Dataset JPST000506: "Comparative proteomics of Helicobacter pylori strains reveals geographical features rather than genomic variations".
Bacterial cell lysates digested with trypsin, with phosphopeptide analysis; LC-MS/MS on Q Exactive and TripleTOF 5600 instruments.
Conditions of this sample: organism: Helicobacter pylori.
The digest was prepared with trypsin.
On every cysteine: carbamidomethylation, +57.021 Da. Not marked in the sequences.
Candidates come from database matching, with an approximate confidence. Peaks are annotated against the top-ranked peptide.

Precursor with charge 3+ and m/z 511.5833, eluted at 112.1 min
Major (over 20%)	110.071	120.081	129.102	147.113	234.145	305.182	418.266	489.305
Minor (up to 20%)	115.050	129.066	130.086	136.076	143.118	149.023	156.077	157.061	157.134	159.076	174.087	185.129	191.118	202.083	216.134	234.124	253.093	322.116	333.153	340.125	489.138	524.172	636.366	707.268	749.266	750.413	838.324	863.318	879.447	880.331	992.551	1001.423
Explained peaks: 147.11 [y1 +K], 234.15 [y2 +S], 305.18 [y3 +A], 418.27 [y4 +I], 489.31 [y5 +A], 636.37 [y6 +F], 750.41 [y7 +N], 879.45 [y8 +E], 992.55 [y9 +L], 202.08 [b2 +NS], 129.10 [y1-18], 130.09 [y1-17], 216.13 [y2-18], 524.17 [b5-17], 880.33 [b8-17], 174.09 [a2], 157.13 [AI-28 internal], 159.08 [AS internal], 185.13 [AI internal], 253.09 [DH internal], 322.12 [SDH-18 internal], 333.15 [NFA internal], 340.13 [SDH internal], 110.07 [immonium H], 120.08 [immonium F]
Proposed peptide: NSSDHLENFAIASK
Conf.: near certain
Modifications: none
Precursor mass error: +0.9 ppm
Share of listed intensity explained: 85%
Backbone bonds with an ion: 10 of 13
Precursor neutral mass: 1531.728 Da